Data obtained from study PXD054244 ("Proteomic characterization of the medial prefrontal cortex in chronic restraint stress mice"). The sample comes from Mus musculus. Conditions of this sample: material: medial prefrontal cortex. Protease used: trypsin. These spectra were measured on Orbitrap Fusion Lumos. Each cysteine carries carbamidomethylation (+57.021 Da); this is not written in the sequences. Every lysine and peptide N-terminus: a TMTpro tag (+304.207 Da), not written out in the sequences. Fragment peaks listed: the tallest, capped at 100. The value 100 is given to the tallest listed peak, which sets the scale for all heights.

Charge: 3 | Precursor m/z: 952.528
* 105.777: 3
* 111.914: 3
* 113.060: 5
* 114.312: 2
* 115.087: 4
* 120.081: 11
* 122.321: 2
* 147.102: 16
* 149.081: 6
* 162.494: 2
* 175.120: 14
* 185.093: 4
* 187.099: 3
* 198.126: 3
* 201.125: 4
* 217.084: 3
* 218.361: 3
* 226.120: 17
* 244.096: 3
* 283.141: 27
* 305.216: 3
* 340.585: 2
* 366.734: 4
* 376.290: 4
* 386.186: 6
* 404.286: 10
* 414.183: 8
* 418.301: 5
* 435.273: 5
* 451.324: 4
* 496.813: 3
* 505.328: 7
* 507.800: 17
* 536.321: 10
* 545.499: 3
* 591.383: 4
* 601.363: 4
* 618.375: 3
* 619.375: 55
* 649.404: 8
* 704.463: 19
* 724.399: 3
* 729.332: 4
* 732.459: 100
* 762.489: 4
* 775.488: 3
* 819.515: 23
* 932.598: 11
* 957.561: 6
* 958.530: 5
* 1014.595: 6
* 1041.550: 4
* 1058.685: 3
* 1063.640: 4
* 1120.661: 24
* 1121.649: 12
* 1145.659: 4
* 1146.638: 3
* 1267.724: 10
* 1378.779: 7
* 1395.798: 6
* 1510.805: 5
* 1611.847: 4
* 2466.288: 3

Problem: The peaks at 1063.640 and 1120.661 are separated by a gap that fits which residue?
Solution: The residue matching the gap of 57.021 is glycine (G), residue mass 57.021.

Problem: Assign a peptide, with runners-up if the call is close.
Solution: VTNIPQGMVTDQFGMIGLLTFIR 99%

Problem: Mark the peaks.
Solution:
120.081,imm F
175.120,y1
198.126,int. PQ-CO
201.125,int. VT
217.084,int. TD
226.120,int. PQ
244.096,int. DQ
283.141,int. PQG
305.216,intact tag
376.290,a1
404.286,b1
414.183,int. PQGM
435.273,y3
505.328,b2
536.321,y4
591.383,a3
601.363,b3-H2O
619.375,b3
649.404,y5
704.463,a4
732.459,b4
762.489,y6
819.515,y7
932.598,y8
957.561,b6
1014.595,b7
1063.640,y9
1120.661,y10
1267.724,y11
1395.798,y12
1510.805,y13
1611.847,y14

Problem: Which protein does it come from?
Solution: CCR4-NOT transcription complex subunit 2 (Cnot2, Q8C5L3), residues 343 to 365.

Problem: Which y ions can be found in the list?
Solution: y1, y3, y4, y5, y6, y7, y8, y9, y10, y11, y12, y13 and y14.

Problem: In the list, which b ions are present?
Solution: b1, b2, b3, b4, b6 and b7.